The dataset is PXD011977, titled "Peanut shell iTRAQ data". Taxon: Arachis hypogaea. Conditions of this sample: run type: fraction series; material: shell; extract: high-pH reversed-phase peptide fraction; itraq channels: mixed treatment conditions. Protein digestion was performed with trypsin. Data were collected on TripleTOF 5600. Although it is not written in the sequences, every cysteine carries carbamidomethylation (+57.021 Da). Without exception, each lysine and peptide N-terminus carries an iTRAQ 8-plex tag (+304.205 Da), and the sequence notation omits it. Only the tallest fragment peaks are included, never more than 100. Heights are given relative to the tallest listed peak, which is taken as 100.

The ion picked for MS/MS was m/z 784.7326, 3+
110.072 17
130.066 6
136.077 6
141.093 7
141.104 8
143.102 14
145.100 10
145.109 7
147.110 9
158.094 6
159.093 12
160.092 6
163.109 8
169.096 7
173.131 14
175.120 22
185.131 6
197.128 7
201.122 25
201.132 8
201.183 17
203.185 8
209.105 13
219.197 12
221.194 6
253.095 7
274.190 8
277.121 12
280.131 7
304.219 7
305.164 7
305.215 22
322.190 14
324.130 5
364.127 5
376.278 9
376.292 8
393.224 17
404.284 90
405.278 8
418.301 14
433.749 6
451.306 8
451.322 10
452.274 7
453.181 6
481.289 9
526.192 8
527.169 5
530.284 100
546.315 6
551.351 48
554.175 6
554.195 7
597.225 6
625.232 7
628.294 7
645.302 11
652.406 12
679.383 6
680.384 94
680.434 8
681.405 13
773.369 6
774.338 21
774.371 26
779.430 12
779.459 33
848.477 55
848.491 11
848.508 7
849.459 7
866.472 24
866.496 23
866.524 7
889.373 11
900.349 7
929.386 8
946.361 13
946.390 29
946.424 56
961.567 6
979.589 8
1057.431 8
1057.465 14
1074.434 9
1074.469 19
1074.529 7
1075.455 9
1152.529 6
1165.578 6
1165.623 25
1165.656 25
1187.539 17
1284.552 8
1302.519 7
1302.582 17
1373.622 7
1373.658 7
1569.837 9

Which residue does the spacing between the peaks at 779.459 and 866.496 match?
gap=87.037; residue=serine (S); residue mass=87.032

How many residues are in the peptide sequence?
The peptide has 18 residues.

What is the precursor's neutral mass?
Computed: 2351.176 Da. Method: (m/z − 1.00728) × 3.

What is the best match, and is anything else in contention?
* VFEVSLADLQGDEDHAFR, probability 0.99

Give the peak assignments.
* 110.072 = Imm-H
* 158.094 = y1-NH3
* 175.120 = y1
* 209.105 = int. HA
* 253.095 = int. DH
* 277.121 = int. FE
* 305.164 = y2-NH3
* 305.215 = whole tag
* 322.190 = y2
* 324.130 = int. DHA
* 376.292 = a1
* 393.224 = y3
* 404.284 = b1
* 530.284 = y4
* 551.351 = b2
* 628.294 = y5-NH3
* 645.302 = y5
* 652.406 = a3
* 680.384 = b3
* 774.338 = y6
* 779.459 = b4
* 848.477 = b5-H2O
* 866.496 = b5
* 889.373 = y7
* 929.386 = y8-NH3
* 946.390 = y8
* 961.567 = b6-H2O
* 979.589 = b6
* 1057.431 = y9-NH3
* 1074.469 = y9
* 1165.656 = b8
* 1187.539 = y10
* 1284.552 = y11-H2O
* 1302.582 = y11
* 1373.622 = y12

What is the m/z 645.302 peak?
The ion y5 accounts for m/z 645.302: the last 5 residues (DHAFR), charge 1+.

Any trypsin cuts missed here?
There are none.